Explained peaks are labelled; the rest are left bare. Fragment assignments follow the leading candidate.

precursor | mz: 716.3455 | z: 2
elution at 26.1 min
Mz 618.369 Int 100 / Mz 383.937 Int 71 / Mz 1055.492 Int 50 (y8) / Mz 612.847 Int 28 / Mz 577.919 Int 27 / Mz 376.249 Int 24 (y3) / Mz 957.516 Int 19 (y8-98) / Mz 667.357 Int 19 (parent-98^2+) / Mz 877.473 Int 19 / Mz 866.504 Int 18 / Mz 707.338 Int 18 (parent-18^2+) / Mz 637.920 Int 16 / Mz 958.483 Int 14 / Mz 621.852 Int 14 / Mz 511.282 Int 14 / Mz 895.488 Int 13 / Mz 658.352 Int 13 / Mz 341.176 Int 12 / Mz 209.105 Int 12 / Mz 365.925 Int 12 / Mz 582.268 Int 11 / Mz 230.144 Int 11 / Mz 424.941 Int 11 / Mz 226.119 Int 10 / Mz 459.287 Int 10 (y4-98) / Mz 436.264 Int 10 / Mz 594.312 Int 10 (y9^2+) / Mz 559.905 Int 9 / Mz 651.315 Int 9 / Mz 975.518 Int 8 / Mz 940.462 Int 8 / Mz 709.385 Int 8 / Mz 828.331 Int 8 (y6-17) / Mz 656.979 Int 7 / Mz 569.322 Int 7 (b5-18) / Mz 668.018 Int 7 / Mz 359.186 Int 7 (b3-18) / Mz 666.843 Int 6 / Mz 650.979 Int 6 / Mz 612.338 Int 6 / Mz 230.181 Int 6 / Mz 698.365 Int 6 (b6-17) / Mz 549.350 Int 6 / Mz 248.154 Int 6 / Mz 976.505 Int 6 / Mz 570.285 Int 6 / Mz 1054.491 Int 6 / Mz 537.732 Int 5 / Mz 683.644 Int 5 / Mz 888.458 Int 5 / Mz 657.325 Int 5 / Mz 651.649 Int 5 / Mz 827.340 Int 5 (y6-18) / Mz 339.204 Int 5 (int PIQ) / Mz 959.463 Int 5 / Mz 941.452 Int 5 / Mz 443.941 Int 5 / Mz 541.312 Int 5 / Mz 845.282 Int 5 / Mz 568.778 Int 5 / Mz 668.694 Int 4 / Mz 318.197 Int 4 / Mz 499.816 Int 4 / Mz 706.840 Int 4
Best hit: EDK(+4)PIQC(cam)T(ph)PQK(+4) (prob. 0.90)
Calculated monoisotopic mass: 1430.6716 Da | Precursor mass error: +3.4 ppm | Share of listed intensity explained: 23% | Backbone bonds with an ion: 3 of 10 | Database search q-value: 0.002 | Residues whose order the peaks leave open: E1-D2, P4-T8, P9-K11

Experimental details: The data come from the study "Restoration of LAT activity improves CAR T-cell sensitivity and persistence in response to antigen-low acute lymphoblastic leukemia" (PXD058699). Taxon: Homo sapiens. The sample: strain: Jurkat (CD22BBz CAR clone) co-incubated with NALM6; material: cells; time: 15 min co-incubation; extract: phosphopeptides (TiO2 and Fe-NTA enrichment); fraction: high pH fraction 11. The peptides result from digestion with trypsin. Which instrument and fragmentation? Q Exactive HF-X and HCD.